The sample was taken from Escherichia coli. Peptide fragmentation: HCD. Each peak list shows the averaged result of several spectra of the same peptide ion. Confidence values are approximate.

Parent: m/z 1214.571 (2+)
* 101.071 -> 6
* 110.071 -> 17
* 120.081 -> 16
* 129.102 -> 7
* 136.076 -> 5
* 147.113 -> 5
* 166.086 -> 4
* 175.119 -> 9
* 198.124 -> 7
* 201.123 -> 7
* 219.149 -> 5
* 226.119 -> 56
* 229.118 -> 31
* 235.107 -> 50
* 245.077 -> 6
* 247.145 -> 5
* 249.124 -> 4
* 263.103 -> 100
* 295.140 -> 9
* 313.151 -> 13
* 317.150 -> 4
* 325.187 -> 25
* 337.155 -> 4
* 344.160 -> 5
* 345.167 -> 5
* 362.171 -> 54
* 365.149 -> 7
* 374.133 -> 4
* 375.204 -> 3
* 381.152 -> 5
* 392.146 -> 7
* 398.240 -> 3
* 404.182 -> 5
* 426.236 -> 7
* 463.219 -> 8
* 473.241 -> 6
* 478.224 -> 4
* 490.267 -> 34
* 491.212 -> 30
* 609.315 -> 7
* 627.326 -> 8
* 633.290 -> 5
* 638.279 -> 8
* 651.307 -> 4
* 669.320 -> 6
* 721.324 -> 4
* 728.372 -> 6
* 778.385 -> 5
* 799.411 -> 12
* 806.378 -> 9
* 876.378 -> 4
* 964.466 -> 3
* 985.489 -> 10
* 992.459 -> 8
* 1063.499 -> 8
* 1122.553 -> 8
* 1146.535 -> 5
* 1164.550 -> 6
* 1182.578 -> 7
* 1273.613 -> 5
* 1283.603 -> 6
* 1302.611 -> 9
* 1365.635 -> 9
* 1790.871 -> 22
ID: DFVEFPSQINEHWATHPQVF
Estimated confidence: confident, 99%
Modified residues: none; Chemical formula: C114H154N28O32; Cleavages seen: 12 of 19; From protein: Dipeptidyl carboxypeptidase (dcp, P24171); Location: 496-515; Species: Escherichia coli; Order not shown by the fragments: D1-F2, P6-I9, N10-E11, P17-V19
Marked peaks: 101.07: Imm-Q, 110.07: Imm-H, 120.08: Imm-F, 166.09: y1+, 198.12: internal PQ-CO, 201.12: internal VE-CO, 226.12: internal PQ, 229.12: internal VE, 235.11: a2+, 247.15: y2-H2O+, 263.10: b2+, 295.14: internal PSQ-H2O, 313.15: internal PSQ, 325.19: internal PQV, 344.16: b3-H2O+, 362.17: b3+, 375.20: y3-H2O+, 381.15: internal NEH, 426.24: internal PSQI, 463.22: a4+, 473.24: y4-NH3+, 490.27: y4+, 491.21: b4+, 627.33: y5+, 638.28: b5+, 669.32: internal PSQINE, 728.37: y6+, 799.41: y7+, 985.49: y8+, 1063.50: b9+, 1122.55: y9+, 1365.64: y11+, 1790.87: y15+